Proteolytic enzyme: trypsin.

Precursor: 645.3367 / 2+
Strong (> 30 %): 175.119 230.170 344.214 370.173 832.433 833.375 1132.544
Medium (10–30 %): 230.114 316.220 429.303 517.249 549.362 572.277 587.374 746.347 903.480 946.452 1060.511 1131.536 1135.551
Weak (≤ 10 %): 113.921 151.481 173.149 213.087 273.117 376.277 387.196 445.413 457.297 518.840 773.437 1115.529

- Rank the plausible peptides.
  (+229.16)-NISSSGGAPDR, 0.99

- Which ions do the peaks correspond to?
  175.119 is y1; 213.087 is int(PD); 230.170 is intact tag; 273.117 is y2-NH3; 316.220 is a1; 344.214 is b1; 370.173 is y3-NH3; 387.196 is y3; 429.303 is a2; 457.297 is b2; 572.277 is y6; 746.347 is y8; 832.433 is b7; 833.375 is y9; 903.480 is b8; 946.452 is y10

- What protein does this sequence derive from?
  Serine/threonine-protein kinase MARK2 (MARK2, Q7KZI7), residues 574 to 584.

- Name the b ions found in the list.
  b1, b2, b7 and b8.

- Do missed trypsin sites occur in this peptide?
  Count: 0.

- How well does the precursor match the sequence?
  Calculated m/z 645.3360 implies an error of +1.1 ppm.